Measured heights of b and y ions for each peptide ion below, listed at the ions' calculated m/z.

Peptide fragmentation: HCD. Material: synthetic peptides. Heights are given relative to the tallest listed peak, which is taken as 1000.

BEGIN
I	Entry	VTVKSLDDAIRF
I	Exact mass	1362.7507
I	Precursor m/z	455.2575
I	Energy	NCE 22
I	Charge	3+
1) m=166.086;h=39 <y1>
2) m=201.123;h=655 <b2>
3) m=218.139;h=21 <y3++>
4) m=253.658;h=62 <y4++>
5) m=258.163;h=1 <b5++>
6) m=300.192;h=2 <b3>
7) m=311.171;h=69 <y5++>
8) m=314.705;h=11 <b6++>
9) m=322.187;h=146 <y2>
10) m=368.685;h=30 <y6++>
11) m=372.219;h=113 <b7++>
12) m=425.227;h=3 <y7++>
13) m=428.287;h=16 <b4>
14) m=429.732;h=110 <b8++>
15) m=435.271;h=340 <y3>
16) m=465.251;h=37 <b9++>
17) m=468.743;h=3 <y8++>
18) m=506.309;h=165 <y4>
19) m=515.319;h=12 <b5>
20) m=532.790;h=278 <y9++>
21) m=582.325;h=923 <y10++>
22) m=599.843;h=18 <b11++>
23) m=621.336;h=140 <y5>
24) m=628.403;h=15 <b6>
25) m=632.848;h=1000 <y11++>
26) m=736.362;h=53 <y6>
27) m=743.430;h=27 <b7>
28) m=849.446;h=16 <y7>
29) m=858.457;h=43 <b8>
30) m=929.494;h=13 <b9>
31) m=936.479;h=102 <y8>
32) m=1064.573;h=15 <y9>
END

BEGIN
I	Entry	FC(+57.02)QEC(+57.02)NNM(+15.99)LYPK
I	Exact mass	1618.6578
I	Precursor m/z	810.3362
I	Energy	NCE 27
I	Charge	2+
1) m=147.113;h=64 <y1>
2) m=244.166;h=1000 <y2>
3) m=308.106;h=351 <b2>
4) m=407.229;h=268 <y3>
5) m=436.165;h=98 <b3>
6) m=520.313;h=62 <y4>
7) m=565.208;h=73 <b4>
8) m=656.787;h=61 <y10++>
9) m=667.348;h=47 <y5>
10) m=725.238;h=21 <b5>
11) m=736.802;h=120 <y11++>
12) m=781.391;h=63 <y6>
13) m=839.281;h=11 <b6>
14) m=895.434;h=108 <y7>
15) m=953.324;h=20 <b7>
16) m=1055.465;h=275 <y8>
17) m=1100.359;h=34 <b8>
18) m=1184.507;h=298 <y9>
19) m=1213.443;h=47 <b9>
20) m=1312.566;h=335 <y10>
21) m=1376.507;h=79 <b10>
END

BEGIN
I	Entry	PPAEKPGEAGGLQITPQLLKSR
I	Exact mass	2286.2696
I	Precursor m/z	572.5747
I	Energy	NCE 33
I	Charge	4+
1) m=175.119;h=71 <y1>
2) m=195.113;h=10 <b2>
3) m=262.147;h=52 <b5++>
4) m=262.151;h=52 <y2>
5) m=266.150;h=16 <b3>
6) m=390.246;h=107 <y3>
7) m=395.193;h=37 <b4>
8) m=403.706;h=25 <b8++>
9) m=421.266;h=678 <y7++>
10) m=439.224;h=40 <b9++>
11) m=467.735;h=20 <b10++>
12) m=471.790;h=175 <y8++>
13) m=496.246;h=161 <b11++>
14) m=503.330;h=193 <y4>
15) m=523.287;h=113 <b5>
16) m=528.332;h=44 <y9++>
17) m=552.788;h=392 <b12++>
18) m=592.362;h=54 <y10++>
19) m=616.414;h=214 <y5>
20) m=616.817;h=767 <b13++>
21) m=673.359;h=191 <b14++>
22) m=698.395;h=32 <y20+++>
23) m=723.883;h=81 <b15++>
24) m=730.746;h=100 <y21+++>
25) m=741.444;h=31 <y14++>
26) m=744.473;h=108 <y6>
27) m=806.404;h=33 <b8>
28) m=836.439;h=23 <b17++>
29) m=841.525;h=1000 <y7>
30) m=883.002;h=62 <y17++>
31) m=942.573;h=158 <y8>
32) m=991.484;h=21 <b11>
33) m=1055.657;h=47 <y9>
34) m=1104.568;h=37 <b12>
END

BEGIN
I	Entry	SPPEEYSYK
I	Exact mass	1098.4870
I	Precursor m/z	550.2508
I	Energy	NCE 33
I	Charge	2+
1) m=147.113;h=130 <y1>
2) m=185.092;h=309 <b2>
3) m=282.145;h=17 <b3>
4) m=310.176;h=35 <y2>
5) m=397.208;h=67 <y3>
6) m=458.208;h=224 <y7++>
7) m=506.735;h=419 <y8++>
8) m=560.271;h=83 <y4>
9) m=689.314;h=92 <y5>
10) m=818.357;h=84 <y6>
11) m=915.409;h=1000 <y7>
12) m=1012.462;h=23 <y8>
END

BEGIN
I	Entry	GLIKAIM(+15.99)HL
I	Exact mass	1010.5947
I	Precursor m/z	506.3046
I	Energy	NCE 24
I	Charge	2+
1) m=132.102;h=1000 <y1>
2) m=171.113;h=122 <b2>
3) m=269.161;h=345 <y2>
4) m=284.197;h=128 <b3>
5) m=364.710;h=198 <y6++>
6) m=421.252;h=369 <y7++>
7) m=440.757;h=900 <b8++>
8) m=600.317;h=225 <y5>
9) m=728.412;h=417 <y6>
10) m=743.448;h=515 <b7>
11) m=841.496;h=195 <y7>
END

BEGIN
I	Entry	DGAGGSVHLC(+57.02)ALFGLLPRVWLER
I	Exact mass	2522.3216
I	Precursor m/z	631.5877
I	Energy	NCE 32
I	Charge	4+
1) m=173.056;h=429 <b2>
2) m=175.119;h=52 <y1>
3) m=244.093;h=118 <b3>
4) m=301.114;h=16 <b4>
5) m=478.277;h=38 <y7++>
6) m=534.819;h=29 <y8++>
7) m=591.361;h=27 <y9++>
8) m=619.872;h=186 <y10++>
9) m=660.705;h=204 <y16+++>
10) m=693.406;h=260 <y11++>
11) m=693.728;h=42 <y17+++>
12) m=702.393;h=7 <y5>
13) m=722.738;h=57 <y18+++>
14) m=741.745;h=175 <y19+++>
15) m=749.948;h=65 <y12++>
16) m=760.753;h=1000 <y20+++>
17) m=784.432;h=284 <y21+++>
18) m=803.439;h=37 <y22+++>
19) m=865.482;h=264 <y14++>
20) m=922.024;h=238 <y15++>
21) m=954.410;h=9 <b10>
22) m=990.554;h=116 <y16++>
23) m=1025.447;h=16 <b11>
24) m=1054.049;h=14 <b20++>
END

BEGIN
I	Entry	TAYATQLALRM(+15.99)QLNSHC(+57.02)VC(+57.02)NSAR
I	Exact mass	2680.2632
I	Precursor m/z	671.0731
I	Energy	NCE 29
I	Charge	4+
1) m=173.092;h=497 <b2>
2) m=175.119;h=105 <y1>
3) m=336.155;h=209 <b3>
4) m=407.193;h=59 <b4>
5) m=502.213;h=92 <y8++>
6) m=545.729;h=91 <y9++>
7) m=602.751;h=88 <y10++>
8) m=607.262;h=122 <y5>
9) m=621.291;h=99 <y15+++>
10) m=644.970;h=114 <y16+++>
11) m=659.321;h=85 <b17+++>
12) m=682.664;h=234 <y17+++>
13) m=706.330;h=226 <y6>
14) m=725.351;h=177 <y18+++>
15) m=759.033;h=665 <y19+++>
16) m=782.712;h=724 <y20+++>
17) m=783.701;h=214 <b20+++>
18) m=796.417;h=32 <b14++>
19) m=796.840;h=36 <y13++>
20) m=812.712;h=34 <b21+++>
21) m=837.067;h=1000 <y21+++>
22) m=860.746;h=89 <y22+++>
23) m=866.361;h=258 <y7>
24) m=874.891;h=92 <y14++>
25) m=931.433;h=66 <y15++>
26) m=966.951;h=94 <y16++>
27) m=1003.420;h=46 <y8>
28) m=1023.493;h=98 <y17++>
29) m=1087.522;h=38 <y18++>
30) m=1204.495;h=60 <y10>
END

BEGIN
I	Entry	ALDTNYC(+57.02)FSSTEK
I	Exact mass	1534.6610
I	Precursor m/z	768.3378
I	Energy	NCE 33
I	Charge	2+
1) m=147.113;h=151 <y1>
2) m=185.128;h=628 <b2>
3) m=276.155;h=103 <y2>
4) m=300.155;h=304 <b3>
5) m=377.203;h=201 <y3>
6) m=401.203;h=111 <b4>
7) m=464.235;h=329 <y4>
8) m=511.218;h=26 <y8++>
9) m=515.246;h=71 <b5>
10) m=551.267;h=534 <y5>
11) m=678.309;h=70 <b6>
12) m=698.336;h=567 <y6>
13) m=858.366;h=1000 <y7>
14) m=1021.430;h=743 <y8>
15) m=1135.472;h=490 <y9>
16) m=1236.520;h=329 <y10>
17) m=1351.547;h=577 <y11>
END

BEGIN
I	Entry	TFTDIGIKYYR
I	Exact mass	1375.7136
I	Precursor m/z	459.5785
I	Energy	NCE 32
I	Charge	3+
1) m=175.119;h=146 <y1>
2) m=249.123;h=197 <b2>
3) m=251.126;h=3 <y3++>
4) m=315.174;h=96 <y4++>
5) m=338.182;h=123 <y2>
6) m=350.171;h=10 <b3>
7) m=371.716;h=58 <y5++>
8) m=400.227;h=385 <y6++>
9) m=456.769;h=1000 <y7++>
10) m=465.198;h=7 <b4>
11) m=501.246;h=510 <y3>
12) m=514.282;h=287 <y8++>
13) m=564.806;h=930 <y9++>
14) m=629.341;h=759 <y4>
15) m=635.304;h=4 <b6>
16) m=638.340;h=161 <y10++>
17) m=742.425;h=161 <y5>
18) m=799.446;h=901 <y6>
19) m=912.530;h=183 <y7>
20) m=1027.557;h=112 <y8>
21) m=1128.605;h=18 <y9>
END

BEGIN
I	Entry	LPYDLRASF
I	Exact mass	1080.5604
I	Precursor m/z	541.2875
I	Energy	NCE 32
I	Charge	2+
1) m=166.086;h=81 <y1>
2) m=211.144;h=86 <b2>
3) m=253.118;h=32 <y2>
4) m=374.207;h=11 <b3>
5) m=436.219;h=23 <y7++>
6) m=458.748;h=17 <b8++>
7) m=480.257;h=33 <y4>
8) m=484.745;h=1000 <y8++>
9) m=489.234;h=19 <b4>
10) m=593.341;h=357 <y5>
11) m=708.367;h=445 <y6>
12) m=871.431;h=708 <y7>
13) m=968.484;h=315 <y8>
END

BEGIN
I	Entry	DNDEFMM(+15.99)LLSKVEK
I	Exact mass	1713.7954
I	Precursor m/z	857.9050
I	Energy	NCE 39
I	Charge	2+
1) m=147.113;h=882 <y1>
2) m=230.077;h=1000 <b2>
3) m=276.155;h=361 <y2>
4) m=345.104;h=990 <b3>
5) m=375.224;h=454 <y3>
6) m=474.147;h=337 <b4>
7) m=503.319;h=338 <y4>
8) m=590.351;h=532 <y5>
9) m=621.215;h=62 <b5>
10) m=703.435;h=353 <y6>
11) m=816.519;h=175 <y7>
12) m=963.554;h=65 <y8>
END